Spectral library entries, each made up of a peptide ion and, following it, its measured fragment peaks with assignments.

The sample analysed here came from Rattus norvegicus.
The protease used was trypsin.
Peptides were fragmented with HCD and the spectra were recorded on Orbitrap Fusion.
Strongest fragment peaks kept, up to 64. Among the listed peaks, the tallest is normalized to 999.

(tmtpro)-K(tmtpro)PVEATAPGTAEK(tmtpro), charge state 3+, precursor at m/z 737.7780
155.081   210 int(PG)
169.134   135 int(PV-CO)
175.119   187
179.170   64
197.129   64 int(PV)
212.103   91
230.170   551
233.180   273
238.119   113 int(PGT-H2O)
248.194   82
256.129   142 int(PGT)
288.203   447
305.214   638 tag ion
309.156   73
322.241   139
323.225   179
327.166   79 int(TAPG)
355.264   138
369.262   529 b1++
388.288   568
397.208   84 int(PVEA)
406.262   68
407.705   80
442.273   158
444.759   99 y6-H2O++
451.146   73
451.320   999 y1+
453.325   125
453.764   159 y6++
467.323   259 b3++
517.847   164
520.341   85
531.342   98
531.844   553 b4++
553.364   74
562.352   120 y2-H2O+
567.363   487 b5++
576.381   104
577.378   155
579.390   78
580.362   497 y2+
580.388   112
581.394   216
583.398   79
595.873   147
603.889   111
608.880   401 b6-H2O++
617.886   512 b6++
639.407   76
644.400   272 b7-H2O++
651.400   389 y3+
653.405   192 b7++
709.521   132 a1+
722.099   140
728.390   64
728.891   144
752.448   148 y4+
765.358   78
809.471   190 y5+
888.512   104 y6-H2O+
906.522   905 y6+
934.425   66
977.557   136 y7+
1062.680   103 b4+
Probability correct: 0.99

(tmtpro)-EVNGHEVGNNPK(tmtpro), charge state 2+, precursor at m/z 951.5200
179.170   21
195.088   24 int(GH)
212.328   155
212.335   43
230.170   142
232.177   27
233.180   76
267.109   39 int(HE)
301.569   23
305.214   154 tag ion
309.130   27 int(NGH)
324.130   39 int(GHE)
388.288   117
406.262   111 a1+
421.228   23
434.257   508 b1+
438.173   38 int(NGHE)
451.320   231 y1+
461.304   32
485.749   24 b6++
505.331   83 a2+
520.215   22
530.363   29 y2-H2O+
533.326   180 b2+
537.242   96
547.370   34
548.373   999 y2+
619.375   42 a3+
636.310   29
645.388   25 y3-NH3+
647.369   241 b3+
651.284   43
662.417   92 y3+
704.391   189 b4+
708.306   35
776.458   27 y4+
792.478   36
797.461   44
813.454   182 a5+
816.452   33 y5-NH3+
824.422   28 b5-NH3+
833.480   176 y5+
841.449   258 b5+
915.521   23 y6-NH3+
932.548   107 y6+
942.496   95 a6+
953.465   49 b6-NH3+
970.492   361 b6+
1041.564   35 a7+
1061.593   64 y7+
1069.561   161 b7+
1126.579   47 b8+
1194.531   21
1200.548   33
1240.625   78 b9+
1337.641   45 b10-NH3+
1354.669   106 b10+
1723.868   26
1724.870   45
1729.888   25
1740.893   34
1741.899   57
1746.909   36
1747.922   48
Probability correct: 0.99

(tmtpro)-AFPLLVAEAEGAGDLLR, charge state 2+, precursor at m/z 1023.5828
120.081   21 imm(F)
158.092   35 y1-NH3+
175.119   210 y1+
183.149   42 int(PL-CO)
199.181   34 int(LL-CO)
201.087   26 int(AE)
211.144   62 int(PL)
227.176   21 int(LL)
230.170   74
233.180   26
271.177   25 y2-NH3+
288.203   32 y2+
304.230   39
305.214   196 tag ion
324.228   85 int(PLL)
348.257   345 a1+
366.250   27
375.247   30
376.252   999 b1+
384.260   25 y3-NH3+
395.302   25
401.287   571 y3+
412.147   24
423.297   45 int(PLLV)
423.774   48
451.320   25
473.309   42
494.334   24 int(PLLVA)
495.325   184 a2+
498.304   21 y4-H2O+
499.287   27 y4-NH3+
508.828   36
516.315   41 y4+
523.320   540 b2+
573.336   23 y5+
620.373   46 b3+
623.377   28 int(PLLVAE)
684.367   25 y7-NH3+
694.413   24
701.395   336 y7+
705.462   85 a4+
733.457   191 b4+
818.547   34 a5+
830.437   30 y8+
846.542   145 b5+
901.474   226 y9+
945.611   72 b6+
1016.643   27 b7+
1030.516   46 y10+
1101.554   141 y11+
1145.690   30 b8+
1200.620   122 y12+
1313.707   89 y13+
1426.787   32 y14+
1505.830   20 y15-H2O+
1523.842   343 y15+
1670.913   108 y16+
1741.947   29
1868.002   29
1873.011   24
1874.015   31
1885.023   74
1886.021   146
1890.034   132
Probability correct: 0.99

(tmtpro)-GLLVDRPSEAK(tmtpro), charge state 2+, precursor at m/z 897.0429
136.076   96
175.119   140
183.076   380
199.108   131
201.087   581
227.103   161
230.170   261
232.177   78
233.181   138
286.151   72
298.140   288
305.214   251 tag ion
322.241   74
330.129   402
362.236   152 b1+
369.177   100
385.187   99
388.288   183
420.241   339
451.320   413 y1+
475.320   178 b2+
496.296   286 y6++
514.230   160
522.358   175 y2+
542.225   70
579.379   83
588.404   231 b3+
662.368   122
687.473   115 b4+
708.421   91
721.137   140
802.499   289 b5+
830.449   174
835.486   218 y5+
836.465   130
837.465   175
864.928   112
865.432   153
916.472   180
916.578   64
941.573   64 b6-NH3+
958.600   122 b6+
974.560   121 y6-NH3+
991.585   437 y6+
996.540   69
1243.723   66
1271.727   96 b9+
1309.617   158
1360.773   141
1488.870   81
1555.714   66
1563.909   129
1568.716   172
1572.727   164
1573.733   179
1614.914   162
1617.924   91
1619.934   93
1620.929   192
1631.939   478
1632.939   999
1635.947   446
1636.951   509
1637.958   685
Probability correct: 0.99

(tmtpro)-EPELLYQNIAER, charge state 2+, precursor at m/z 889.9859
136.076   185 imm(Y)
158.093   84 y1-NH3+
173.150   50
175.119   505 y1+
199.108   60 int(PE-CO)
200.140   47
201.087   56 int(AE)
203.082   79
226.083   47
227.103   217 int(PE)
230.170   137
232.177   45
233.180   81
243.109   56 int(QN)
248.194   53
292.129   131 int(YQ)
304.161   58 y2+
304.230   71
305.215   268 tag ion
340.187   295 int(PEL)
348.257   110
356.192   46 int(QNI)
362.236   72
375.199   77 y3+
406.172   91 int(YQN)
406.262   512 a1+
418.299   90
434.257   975 b1+
443.764   48
447.325   60
451.321   76
453.271   163 int(PELL)
475.320   102
488.283   92 y4+
519.256   78 int(LYQN)
585.299   101 y5-NH3+
588.404   94
616.334   104 int(PELLY)
645.426   65
660.353   295 b3+
721.402   56
730.383   70 y6+
744.393   81 int(PELLYQ)
745.441   54 a4+
773.438   315 b4+
858.438   59
886.521   313 b5+
893.447   135 y7+
971.519   102
1006.533   158 y8+
1049.583   64 b6+
1119.616   275 y9+
1328.688   48 y11-NH3+
1345.712   999 y11+
1600.793   82
1601.806   125
1604.811   64
1605.820   72
1606.816   122
1617.821   167
1618.827   462
1621.835   146
1622.840   214
1623.844   411
Probability correct: 0.99

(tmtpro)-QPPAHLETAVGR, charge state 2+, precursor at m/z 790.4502
158.092   44 y1-NH3+
175.119   107 y1+
212.534   202
230.170   124
232.141   48 y2+
233.180   83
248.194   97
251.150   50 int(HL)
251.204   49
266.150   44 int(PPA)
304.231   58
305.214   254 tag ion
306.156   51 int(PAH)
322.241   250
375.214   69
392.247   36
402.246   47 y4+
403.209   100 int(PPAH)
404.244   62
405.278   521 a1+
418.241   103
433.273   999 b1+
451.320   37
474.783   40 b6++
488.299   38
503.294   299 y5+
516.294   76 int(PPAHL)
525.789   31 y10++
548.283   41 int(PAHLE)
552.278   41
554.297   32
572.308   45
574.315   87 y11++
580.823   78 b8-H2O++
632.336   108 y6+
645.336   106 int(PPAHLE)
698.416   73 b4+
720.368   40
728.372   42
745.422   124 y7+
746.382   49
799.410   44
817.419   74
835.472   32 b5+
882.479   79 y8+
916.490   93
953.516   100 y9+
973.508   50
991.522   51
1050.569   140 y10+
1087.587   80
1112.584   35
1129.612   121 y11-H2O+
1130.599   109 y11-NH3+
1147.622   883 y11+
1401.725   48
1402.729   54
1406.742   52
1407.743   77
1418.751   138
1419.750   320
1422.758   102
1423.766   110
1424.769   313
Probability correct: 0.99